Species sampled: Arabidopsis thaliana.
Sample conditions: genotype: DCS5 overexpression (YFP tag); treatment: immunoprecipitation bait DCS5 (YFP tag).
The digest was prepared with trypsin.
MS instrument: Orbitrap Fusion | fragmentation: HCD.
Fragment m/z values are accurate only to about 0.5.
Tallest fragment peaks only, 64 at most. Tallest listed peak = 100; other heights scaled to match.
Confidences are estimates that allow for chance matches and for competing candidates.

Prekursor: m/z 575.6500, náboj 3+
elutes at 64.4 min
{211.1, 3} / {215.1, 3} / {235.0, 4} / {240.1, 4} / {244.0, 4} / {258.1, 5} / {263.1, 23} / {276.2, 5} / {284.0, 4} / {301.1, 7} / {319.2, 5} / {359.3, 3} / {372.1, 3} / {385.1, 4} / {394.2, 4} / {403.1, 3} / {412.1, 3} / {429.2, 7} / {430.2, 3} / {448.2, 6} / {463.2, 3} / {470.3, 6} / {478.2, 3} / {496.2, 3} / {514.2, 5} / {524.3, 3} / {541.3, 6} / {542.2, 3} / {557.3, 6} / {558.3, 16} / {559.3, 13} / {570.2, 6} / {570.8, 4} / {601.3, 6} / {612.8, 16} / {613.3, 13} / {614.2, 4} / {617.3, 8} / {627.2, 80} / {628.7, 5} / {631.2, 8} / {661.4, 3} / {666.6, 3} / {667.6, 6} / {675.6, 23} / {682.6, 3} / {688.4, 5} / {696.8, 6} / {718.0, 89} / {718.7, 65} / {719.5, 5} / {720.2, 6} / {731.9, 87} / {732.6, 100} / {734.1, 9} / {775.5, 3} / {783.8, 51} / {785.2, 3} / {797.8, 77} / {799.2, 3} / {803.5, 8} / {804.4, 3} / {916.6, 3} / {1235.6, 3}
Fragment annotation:
- 263.1: y2 +ML
- 514.2: y9²⁺
- 359.3: b3 +SDR
- 601.3: b5 +LE
- 478.2: b8²⁺ +PTR
- 675.6: b12²⁺
- 731.9: b13²⁺ +I
- 797.8: b14²⁺ +M
- 627.2: b11²⁺ or y11²⁺
Peptide call: SDRLEPTRPSIPIML
Estimated probability: 99%
Modifications: none; Chemical formula: C75H129N21O23S; Error: -0.5 ppm; Bond coverage: 7 of 14